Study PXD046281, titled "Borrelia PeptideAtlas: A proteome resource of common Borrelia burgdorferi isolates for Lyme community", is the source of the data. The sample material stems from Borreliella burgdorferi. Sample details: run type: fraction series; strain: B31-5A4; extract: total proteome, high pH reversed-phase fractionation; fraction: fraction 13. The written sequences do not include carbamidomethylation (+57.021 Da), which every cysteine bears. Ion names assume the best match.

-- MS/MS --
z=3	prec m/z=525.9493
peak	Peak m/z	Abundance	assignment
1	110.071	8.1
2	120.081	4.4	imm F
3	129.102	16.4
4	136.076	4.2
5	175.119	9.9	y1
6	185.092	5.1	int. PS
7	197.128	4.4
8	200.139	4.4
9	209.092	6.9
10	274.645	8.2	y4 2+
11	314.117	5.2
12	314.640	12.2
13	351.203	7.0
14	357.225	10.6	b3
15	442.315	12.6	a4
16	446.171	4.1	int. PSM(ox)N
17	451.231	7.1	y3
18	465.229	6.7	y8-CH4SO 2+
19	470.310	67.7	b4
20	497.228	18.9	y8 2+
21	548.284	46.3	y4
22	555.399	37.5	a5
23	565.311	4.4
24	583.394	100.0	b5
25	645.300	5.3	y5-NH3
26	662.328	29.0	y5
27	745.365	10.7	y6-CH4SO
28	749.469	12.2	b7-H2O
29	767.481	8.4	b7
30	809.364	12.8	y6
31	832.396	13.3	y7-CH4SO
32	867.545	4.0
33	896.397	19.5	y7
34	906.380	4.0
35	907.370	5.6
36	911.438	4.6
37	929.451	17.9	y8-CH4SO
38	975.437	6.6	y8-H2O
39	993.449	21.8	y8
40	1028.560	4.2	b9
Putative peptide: RSILLPSM(ox)NPFER
Confidence: 0.99
Alternatives: none
Formula: C69H114N20O20S
Monoisotopic mass: 1574.8239 Da
Precursor error: +1.4 ppm
Observed mass: 1574.826 Da